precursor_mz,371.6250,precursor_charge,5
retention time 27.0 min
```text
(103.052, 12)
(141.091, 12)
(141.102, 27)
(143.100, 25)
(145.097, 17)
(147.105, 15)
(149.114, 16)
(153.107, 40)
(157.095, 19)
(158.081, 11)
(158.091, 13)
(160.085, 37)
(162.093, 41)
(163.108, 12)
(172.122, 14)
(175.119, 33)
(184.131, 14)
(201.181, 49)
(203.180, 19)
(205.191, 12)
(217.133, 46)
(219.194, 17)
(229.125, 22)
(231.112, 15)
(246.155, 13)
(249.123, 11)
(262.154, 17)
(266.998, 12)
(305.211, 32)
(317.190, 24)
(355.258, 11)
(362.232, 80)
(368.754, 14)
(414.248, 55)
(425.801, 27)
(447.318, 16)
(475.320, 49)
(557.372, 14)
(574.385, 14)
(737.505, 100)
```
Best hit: (itraq8)-GIVEFASK(itraq8)PAAR (prob. 99%)
Chemical formula: C70[13C]14H140N22[15N]2O22
Calculated monoisotopic mass: 1853.0984 Da
Error: -5.3 ppm
Share of listed intensity explained: 32%
Cleavages seen: 7 of 11
Protein match: Splicing factor, proline- and glutamine-rich (Sfpq, Q8VIJ6)
Protein positions: 406-417
Species: Mus musculus
Neutral mass: 1853.089 Da
Explained peaks: y1-NH3+ at 158.091 | y1+ at 175.119 | y2+ at 246.155 | cleaved tag at 305.211 | y3+ at 317.190 | b1+ at 362.232 | y4+ at 414.248 | a2+ at 447.318 | b2+ at 475.320 | b3+ at 574.385

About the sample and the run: Sample organism: Mus musculus. Experimental condition: material: cultured fibroblast cells; time: 24 h treatment; medium: DMEM with 10% fetal bovine serum; mixed in run: normal NIH-3T3 and Ras-transformed NIH-3T3 cells treated with vehicle (DMSO), geldanamycin, PU-H71 or pochoxime A. The digest was prepared with trypsin. The data come from TripleTOF 5600.